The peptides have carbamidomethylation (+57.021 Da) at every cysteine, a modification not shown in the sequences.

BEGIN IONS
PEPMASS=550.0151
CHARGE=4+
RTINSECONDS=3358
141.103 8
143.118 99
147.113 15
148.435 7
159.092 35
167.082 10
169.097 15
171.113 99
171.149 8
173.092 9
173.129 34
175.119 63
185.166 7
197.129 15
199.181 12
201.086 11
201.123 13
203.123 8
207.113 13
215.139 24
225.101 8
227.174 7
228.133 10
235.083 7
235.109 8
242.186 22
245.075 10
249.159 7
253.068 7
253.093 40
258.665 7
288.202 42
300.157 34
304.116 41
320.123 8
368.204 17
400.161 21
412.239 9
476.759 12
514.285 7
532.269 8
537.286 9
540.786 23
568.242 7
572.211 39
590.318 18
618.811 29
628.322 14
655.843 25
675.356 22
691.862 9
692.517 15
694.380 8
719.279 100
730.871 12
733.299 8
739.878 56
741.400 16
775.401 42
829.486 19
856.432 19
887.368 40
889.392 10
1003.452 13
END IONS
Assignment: DHFGDFPAMVQELHQGGRR
Probability correct: 0.99
Mods: none | Molecular formula: C95H141N31O28S | Error: +1.4 ppm | Explained intensity: 36% | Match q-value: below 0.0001 | Protein: Lysosomal alpha-glucosidase (GAA, Q9MYM4) | Protein's organism: Bos taurus | Precursor neutral mass: 2196.031 Da
Assignments: 719.28 = b6+, 175.12 = y1+, 739.88 = y13++, 887.37 = b8+, 253.09 = b2+, 572.21 = b5+, 655.84 = y11++, 540.79 = y9++, 400.16 = b3+, 590.32 = y10++, 1003.45 = b18-NH3++, 476.76 = y8++, 730.87 = y13-H2O++, 412.24 = y7++, 225.10 = a2+, 320.12 = int. FGD, 532.27 = y9-NH3++, 235.08 = b2-H2O+

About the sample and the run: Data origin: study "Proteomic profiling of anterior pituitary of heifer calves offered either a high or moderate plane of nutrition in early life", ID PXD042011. The sample was taken from Bos taurus. Sample conditions: material: anterior pituitary; time: 21 weeks of age. The sample was digested using trypsin. Fragmentation: HCD; instrument: Q Exactive HF.